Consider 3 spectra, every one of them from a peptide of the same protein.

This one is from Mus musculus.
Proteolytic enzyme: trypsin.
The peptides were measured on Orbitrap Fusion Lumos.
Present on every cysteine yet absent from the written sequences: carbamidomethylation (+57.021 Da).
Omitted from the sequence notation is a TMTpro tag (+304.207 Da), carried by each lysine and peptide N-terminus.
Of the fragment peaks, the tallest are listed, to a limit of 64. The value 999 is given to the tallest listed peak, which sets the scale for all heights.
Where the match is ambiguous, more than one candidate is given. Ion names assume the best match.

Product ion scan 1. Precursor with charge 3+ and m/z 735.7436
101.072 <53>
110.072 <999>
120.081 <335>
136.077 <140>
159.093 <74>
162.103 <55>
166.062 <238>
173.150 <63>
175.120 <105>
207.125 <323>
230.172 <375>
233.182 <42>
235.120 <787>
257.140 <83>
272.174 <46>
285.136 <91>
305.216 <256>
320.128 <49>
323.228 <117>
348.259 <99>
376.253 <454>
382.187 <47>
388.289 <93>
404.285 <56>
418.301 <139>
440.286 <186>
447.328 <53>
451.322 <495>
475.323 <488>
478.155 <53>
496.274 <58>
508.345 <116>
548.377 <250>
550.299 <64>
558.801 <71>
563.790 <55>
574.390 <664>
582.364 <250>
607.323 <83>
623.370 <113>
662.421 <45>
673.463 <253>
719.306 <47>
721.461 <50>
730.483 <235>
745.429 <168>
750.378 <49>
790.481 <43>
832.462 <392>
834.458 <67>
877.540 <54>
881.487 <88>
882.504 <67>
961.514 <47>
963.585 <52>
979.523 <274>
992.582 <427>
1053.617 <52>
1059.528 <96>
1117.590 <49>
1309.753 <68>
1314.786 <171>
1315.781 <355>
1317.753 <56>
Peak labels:
451.322 y1
582.364 y2
745.429 y3
832.462 y4
979.523 y5
558.801 y6^2+
607.323 y7^2+
376.253 b1
475.323 b2
574.390 b3
673.463 b4
730.483 b5
877.540 b6
992.582 b7
961.514 y5-H2O
348.259 a1
447.328 a2
207.125 internal PH-CO
235.120 internal PH
257.140 internal HF-CO
285.136 internal HF
320.128 internal GFD
382.187 internal PHF
110.072 Imm-H
120.081 Imm-F
136.077 Imm-Y
305.216 cleaved tag
Putative peptide: AVVVGFDPHFSYMK
Est. probability: 99%

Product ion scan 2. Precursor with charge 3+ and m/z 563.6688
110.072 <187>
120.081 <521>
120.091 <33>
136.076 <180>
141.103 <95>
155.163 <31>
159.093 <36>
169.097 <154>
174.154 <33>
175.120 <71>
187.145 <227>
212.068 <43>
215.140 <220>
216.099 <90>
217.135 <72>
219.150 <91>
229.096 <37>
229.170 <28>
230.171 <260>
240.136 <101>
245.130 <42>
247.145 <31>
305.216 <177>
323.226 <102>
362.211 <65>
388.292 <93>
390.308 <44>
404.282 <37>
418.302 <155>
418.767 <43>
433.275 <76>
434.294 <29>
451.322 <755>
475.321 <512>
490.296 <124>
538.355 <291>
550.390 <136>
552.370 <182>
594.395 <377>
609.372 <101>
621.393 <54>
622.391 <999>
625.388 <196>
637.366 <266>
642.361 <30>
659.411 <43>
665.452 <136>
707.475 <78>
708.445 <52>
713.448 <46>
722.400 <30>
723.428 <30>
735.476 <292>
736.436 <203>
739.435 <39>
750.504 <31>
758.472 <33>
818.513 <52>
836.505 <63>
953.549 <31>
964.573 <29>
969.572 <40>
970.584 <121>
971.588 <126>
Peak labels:
451.322 y1
538.355 y2
625.388 y3
739.435 y4
418.302 b1
475.321 b2
622.391 b3
735.476 b4
434.294 y1-NH3
722.400 y4-NH3
818.513 b5-H2O
390.308 a1
594.395 a3
187.145 internal IT-CO
215.140 internal IT
216.099 internal TN
229.096 internal NN
362.211 internal FIT
120.081 Imm-F
305.216 cleaved tag
Putative peptide: LGFITNNSSK
Est. probability: 99%

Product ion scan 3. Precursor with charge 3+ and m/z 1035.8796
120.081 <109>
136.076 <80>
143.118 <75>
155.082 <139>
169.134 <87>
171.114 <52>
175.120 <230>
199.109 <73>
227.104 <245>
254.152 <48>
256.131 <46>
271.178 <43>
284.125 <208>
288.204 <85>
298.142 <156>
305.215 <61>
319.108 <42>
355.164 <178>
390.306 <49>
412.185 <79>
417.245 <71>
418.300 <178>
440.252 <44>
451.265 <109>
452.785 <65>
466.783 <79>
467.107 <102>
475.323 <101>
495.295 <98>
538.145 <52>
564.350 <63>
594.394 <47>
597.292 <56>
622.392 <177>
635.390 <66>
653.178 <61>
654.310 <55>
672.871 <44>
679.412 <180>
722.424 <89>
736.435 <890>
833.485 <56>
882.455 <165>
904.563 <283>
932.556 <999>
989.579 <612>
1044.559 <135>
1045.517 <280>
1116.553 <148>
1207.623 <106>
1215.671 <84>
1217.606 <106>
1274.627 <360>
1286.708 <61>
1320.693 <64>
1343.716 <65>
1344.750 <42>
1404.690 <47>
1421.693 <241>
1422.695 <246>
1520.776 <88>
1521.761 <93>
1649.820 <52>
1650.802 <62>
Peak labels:
175.120 y1
288.204 y2
451.265 y3
564.350 y4
635.390 y5
722.424 y6
882.455 y7
1045.517 y8
1116.553 y9
1217.606 y10
1274.627 y11
1421.693 y12
1520.776 y13
1649.820 y14
418.300 b1
475.323 b2
622.392 b3
679.412 b4
736.435 b5
833.485 b6
932.556 b7
989.579 b8
1215.671 b10
1286.708 b11
271.178 y2-NH3
390.306 a1
594.394 a3
904.563 a7
143.118 internal GL-CO
155.082 internal GP
171.114 internal GL
199.109 internal PE-CO
227.104 internal PE
254.152 internal GPV
284.125 internal GPE
298.142 internal PEA
319.108 internal CSA
355.164 internal GPEA
597.292 internal PEAGLE
120.081 Imm-F
136.076 Imm-Y
305.215 cleaved tag
1422.695 y12 isotope
Putative peptide: LGFGGPVGPEAGLEVFGTAYCSALYLR
Est. probability: 99%

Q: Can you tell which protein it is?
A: Glycerol-3-phosphate phosphatase (Pgp, Q8CHP8).

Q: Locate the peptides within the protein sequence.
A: LGFITNNSSK (63-72), LGFGGPVGPEAGLEVFGTAYCSALYLR (84-110), AVVVGFDPHFSYMK (167-180).

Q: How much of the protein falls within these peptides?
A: Of the 321 residues in the protein, the peptides cover 51, or 16%.